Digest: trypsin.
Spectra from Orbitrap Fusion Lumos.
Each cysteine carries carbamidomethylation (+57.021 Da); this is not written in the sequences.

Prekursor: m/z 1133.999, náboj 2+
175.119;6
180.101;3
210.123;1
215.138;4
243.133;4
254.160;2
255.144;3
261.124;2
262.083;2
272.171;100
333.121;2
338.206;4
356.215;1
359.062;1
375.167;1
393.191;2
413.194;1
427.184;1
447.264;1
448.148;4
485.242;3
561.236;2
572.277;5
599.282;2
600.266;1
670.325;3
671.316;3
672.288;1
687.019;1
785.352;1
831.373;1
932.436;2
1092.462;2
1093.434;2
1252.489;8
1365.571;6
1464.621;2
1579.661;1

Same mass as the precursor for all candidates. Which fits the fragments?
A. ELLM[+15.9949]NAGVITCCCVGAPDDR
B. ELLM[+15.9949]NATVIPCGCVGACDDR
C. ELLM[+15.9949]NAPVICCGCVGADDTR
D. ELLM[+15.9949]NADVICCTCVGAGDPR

ELLM[+15.9949]NADVICCTCVGAGDPR, choice D. In terms of matched b and y ions, the counts are 4 for A, 4 for B, 4 for C and 12 for D.

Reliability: 0.99
Fragment annotation: 175.119 is y1 +R, 272.171 is y2 +P, 572.277 is y6, 831.373 is y8 +CV, 932.436 is y9 +T, 1092.462 is y10 +C, 1252.489 is y11 +C, 1365.571 is y12 +I, 1464.621 is y13 +V, 1579.661 is y14 +D, 243.133 is b2 +EL, 356.215 is b3 +L, 254.160 is y2-H2O, 255.144 is y2-NH3, 338.206 is b3-H2O, 485.242 is b4-H2O, 599.282 is b5-H2O, 600.266 is b5-NH3, 670.325 is b6-H2O, 671.316 is b6-NH3, 785.352 is b7-H2O, 215.138 is a2, 261.124 is int. LM[+15.9949], 262.083 is int. M[+15.9949]N, 333.121 is int. M[+15.9949]NA, 375.167 is int. LM[+15.9949]N, 448.148 is int. M[+15.9949]NAD